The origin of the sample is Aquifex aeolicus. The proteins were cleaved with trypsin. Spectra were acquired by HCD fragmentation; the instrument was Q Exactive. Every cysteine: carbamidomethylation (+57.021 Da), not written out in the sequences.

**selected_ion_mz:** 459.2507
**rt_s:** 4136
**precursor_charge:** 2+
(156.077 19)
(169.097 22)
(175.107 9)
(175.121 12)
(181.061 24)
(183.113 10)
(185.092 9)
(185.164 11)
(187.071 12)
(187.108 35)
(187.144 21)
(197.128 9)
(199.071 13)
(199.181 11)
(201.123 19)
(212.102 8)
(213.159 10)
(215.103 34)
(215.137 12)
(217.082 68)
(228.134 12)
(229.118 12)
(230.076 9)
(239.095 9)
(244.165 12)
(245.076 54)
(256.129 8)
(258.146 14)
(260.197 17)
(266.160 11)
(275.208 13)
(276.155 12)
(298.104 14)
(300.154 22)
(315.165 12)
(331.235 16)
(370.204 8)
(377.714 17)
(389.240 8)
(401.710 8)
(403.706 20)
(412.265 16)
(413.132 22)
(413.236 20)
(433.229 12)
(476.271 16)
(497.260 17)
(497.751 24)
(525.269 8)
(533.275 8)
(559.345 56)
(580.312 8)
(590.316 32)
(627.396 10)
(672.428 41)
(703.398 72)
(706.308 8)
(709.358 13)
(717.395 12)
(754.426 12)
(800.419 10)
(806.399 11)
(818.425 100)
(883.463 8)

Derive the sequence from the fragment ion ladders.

Precursor m/z 459.2507, charge 2+, neutral mass 916.487 Da.

Beginning at water plus a proton (19.018), read the y ions from the C-terminus:
y2 276.155: +257.137 = a gap that fits E + K, or R + T (order open)
y3 389.240: +113.085 = L/I
y4 476.271: +87.031 = S
y5 590.316: +114.045 = N
y6 703.398: +113.082 = L/I
y7 818.425: +115.027 = D
The whole peptide (MH+) lies 99.07 above the last y ion, matching V

The steps fix VDLNSL[257.137 Da], where a mass stands for residues that they leave open. L is written for L/I.

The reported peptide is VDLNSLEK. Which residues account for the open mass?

257.137 = EK (calculated 257.138)
Peptide mass: 916.487 Da (calculated).

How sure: 0.99
Fragment matches:
187.108 → a2
215.103 → b2
258.146 → y2-H2O
276.155 → y2
315.165 → int. LNS
389.240 → y3
476.271 → y4
590.316 → y5
703.398 → y6
800.419 → y7-H2O
818.425 → y7